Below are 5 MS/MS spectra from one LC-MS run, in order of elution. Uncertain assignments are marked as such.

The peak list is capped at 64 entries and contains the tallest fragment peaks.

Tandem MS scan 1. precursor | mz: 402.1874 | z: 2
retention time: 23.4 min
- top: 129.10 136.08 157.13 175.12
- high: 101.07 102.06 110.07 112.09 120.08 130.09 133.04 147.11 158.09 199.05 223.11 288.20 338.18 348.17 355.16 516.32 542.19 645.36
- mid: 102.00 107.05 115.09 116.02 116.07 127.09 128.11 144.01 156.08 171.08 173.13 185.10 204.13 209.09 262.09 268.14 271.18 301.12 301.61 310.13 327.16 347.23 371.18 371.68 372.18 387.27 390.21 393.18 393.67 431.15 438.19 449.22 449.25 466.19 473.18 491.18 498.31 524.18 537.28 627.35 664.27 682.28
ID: unidentified
Precursor neutral mass: 802.360 Da

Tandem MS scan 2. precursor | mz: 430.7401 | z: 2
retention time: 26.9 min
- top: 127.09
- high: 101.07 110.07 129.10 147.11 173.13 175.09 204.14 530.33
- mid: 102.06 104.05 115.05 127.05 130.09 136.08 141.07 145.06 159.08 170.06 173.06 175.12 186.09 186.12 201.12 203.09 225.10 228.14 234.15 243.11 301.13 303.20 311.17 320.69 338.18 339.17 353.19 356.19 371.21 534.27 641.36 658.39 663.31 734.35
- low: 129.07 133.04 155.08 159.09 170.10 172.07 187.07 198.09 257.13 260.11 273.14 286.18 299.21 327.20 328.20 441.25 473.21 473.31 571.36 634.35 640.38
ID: AMQGGLVGK
Probability: 0.99
Could also be: nothing close
PTMs: none; Calculated monoisotopic mass: 859.4586 Da; Species: Equus caballus; Precursor neutral mass: 859.466 Da; Residues the ladder does not order: A1-M2, G5-L6
Peak annotations: Imm-Q = 101.07, Imm-M = 104.05, y1-H2O = 129.10, y1-NH3 = 130.09, y1 = 147.11, a2 = 175.09, y2-H2O = 186.12, b2 = 203.09, y2 = 204.14, int(GGL) = 228.14, int(QGG) = 243.11, y3 = 303.20, int(GGLV) = 327.20, int(QGGL) = 356.19, y5 = 473.31, y6 = 530.33, y7-NH3 = 641.36, y7 = 658.39
Probably co-isolated: DGGGASLAEYHSK, 3+, precursor 431.20. Ions: b2 = 173.06, y2 = 234.15, y3 = 371.21, y4 = 534.27, y5 = 663.31, y6 = 734.35

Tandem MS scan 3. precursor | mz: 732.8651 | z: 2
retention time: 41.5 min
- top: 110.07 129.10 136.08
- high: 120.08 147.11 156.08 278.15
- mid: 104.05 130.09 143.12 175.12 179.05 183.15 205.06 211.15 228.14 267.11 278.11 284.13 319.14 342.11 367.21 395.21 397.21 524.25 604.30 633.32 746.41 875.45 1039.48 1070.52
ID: unknown
Precursor neutral mass: 1463.716 Da

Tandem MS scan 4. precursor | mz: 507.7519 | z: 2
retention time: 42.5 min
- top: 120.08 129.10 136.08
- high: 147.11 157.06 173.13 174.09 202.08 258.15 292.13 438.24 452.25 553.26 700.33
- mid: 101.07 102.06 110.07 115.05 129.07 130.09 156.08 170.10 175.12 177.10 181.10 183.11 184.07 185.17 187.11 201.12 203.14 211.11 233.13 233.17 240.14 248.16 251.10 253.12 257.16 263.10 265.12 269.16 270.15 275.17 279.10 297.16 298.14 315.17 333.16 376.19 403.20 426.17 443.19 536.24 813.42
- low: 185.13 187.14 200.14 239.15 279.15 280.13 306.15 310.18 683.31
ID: NSLFDYQK
Probability: 0.99
Could also be: nothing close
PTMs: none; Calculated monoisotopic mass: 1013.4818 Da; Species: Equus caballus; Precursor neutral mass: 1013.489 Da; Residues the ladder does not order: N1-S2
Peak annotations: Imm-Q = 101.07, Imm-F = 120.08, y1-H2O = 129.10, y1-NH3 = 130.09, Imm-Y = 136.08, y1 = 147.11, int(SL-CO) = 173.13, a2 = 174.09, int(SL-H2O) = 183.11, b2-H2O = 184.07, int(SL) = 201.12, b2 = 202.08, int(DY-CO) = 251.10, y2-H2O = 257.16, y2-NH3 = 258.15, int(FD) = 263.10, y2 = 275.17, int(DY) = 279.10, int(YQ) = 292.13, b3-H2O = 297.16, b3-NH3 = 298.14, b3 = 315.17, int(LFD) = 376.19, int(FDY) = 426.17, y3 = 438.24, y4-NH3 = 536.24, y4 = 553.26, y5-NH3 = 683.31, y5 = 700.33, y6 = 813.42

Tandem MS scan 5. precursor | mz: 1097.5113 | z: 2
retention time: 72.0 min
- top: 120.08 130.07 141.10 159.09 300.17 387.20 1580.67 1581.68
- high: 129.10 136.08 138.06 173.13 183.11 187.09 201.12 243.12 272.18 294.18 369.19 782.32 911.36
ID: LWSLNPDTGLWEEEDDFK
Probability: 0.90
Could also be: nothing close
PTMs: none; Calculated monoisotopic mass: 2192.9902 Da; Species: Equus caballus; Precursor neutral mass: 2193.008 Da; Residues the ladder does not order: L1-W2, L4-N5, P6-W11, E13-D16, F17-K18
Peak annotations: Imm-F = 120.08, y1-H2O = 129.10, Imm-W = 159.09, int(SL-CO) = 173.13, int(SL-H2O) = 183.11, int(SL) = 201.12, a2 = 272.18, y2 = 294.18, b2 = 300.17, b3-H2O = 369.19, b3 = 387.20, y6 = 782.32, y7 = 911.36, y13 = 1580.67, y13 M+1 = 1581.68

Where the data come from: Material from Equus caballus was analysed. The sample: material: synovial fluid; extract: ProteoMiner depleted. Proteolysis: trypsin. For these measurements the instrument was Q Exactive.